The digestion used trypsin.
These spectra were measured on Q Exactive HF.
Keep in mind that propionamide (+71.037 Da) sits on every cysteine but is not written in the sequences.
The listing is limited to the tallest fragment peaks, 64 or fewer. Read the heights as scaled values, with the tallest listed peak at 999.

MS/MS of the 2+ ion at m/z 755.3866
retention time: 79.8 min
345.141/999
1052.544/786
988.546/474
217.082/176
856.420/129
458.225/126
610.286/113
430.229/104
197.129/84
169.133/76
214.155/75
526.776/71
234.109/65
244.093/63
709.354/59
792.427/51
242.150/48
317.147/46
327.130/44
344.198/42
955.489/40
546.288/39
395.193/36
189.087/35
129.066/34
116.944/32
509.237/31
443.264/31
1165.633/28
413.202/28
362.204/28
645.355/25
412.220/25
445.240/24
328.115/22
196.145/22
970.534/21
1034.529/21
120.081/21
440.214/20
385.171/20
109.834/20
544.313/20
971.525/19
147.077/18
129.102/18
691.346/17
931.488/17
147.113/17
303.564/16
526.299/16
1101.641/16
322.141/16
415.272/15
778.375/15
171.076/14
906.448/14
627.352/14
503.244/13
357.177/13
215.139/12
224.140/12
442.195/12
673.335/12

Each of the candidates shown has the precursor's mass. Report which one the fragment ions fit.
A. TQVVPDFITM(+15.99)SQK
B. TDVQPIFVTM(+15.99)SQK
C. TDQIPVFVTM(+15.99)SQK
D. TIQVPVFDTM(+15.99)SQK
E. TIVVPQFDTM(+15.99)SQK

Answer: C
For the b and y ions, the match counts are 4 for A, 7 for B, 13 for C, 5 for D and 5 for E.

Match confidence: 99%
Explained peaks: 147.113 = y1; 362.204 = y3; 509.237 = y4; 610.286 = y5; 709.354 = y6; 856.420 = y7; 955.489 = y8; 1052.544 = y9; 526.776 = y9++; 1165.633 = y10; 217.082 = b2; 345.141 = b3; 458.225 = b4; 129.102 = y1-H2O; 445.240 = y4-CH4SO; 546.288 = y5-CH4SO; 645.355 = y6-CH4SO; 691.346 = y6-H2O; 792.427 = y7-CH4SO; 988.546 = y9-CH4SO; 1034.529 = y9-H2O; 327.130 = b3-H2O; 328.115 = b3-NH3; 440.214 = b4-H2O; 189.087 = a2; 317.147 = a3; 430.229 = a4; 169.133 = int. PV-CO; 197.129 = int. PV; 214.155 = int. QI-CO; 242.150 = int. QI; 244.093 = int. DQ; 344.198 = int. PVF; 357.177 = int. DQI; 443.264 = int. PVFV; 544.313 = int. PVFVT; 120.081 = Imm-F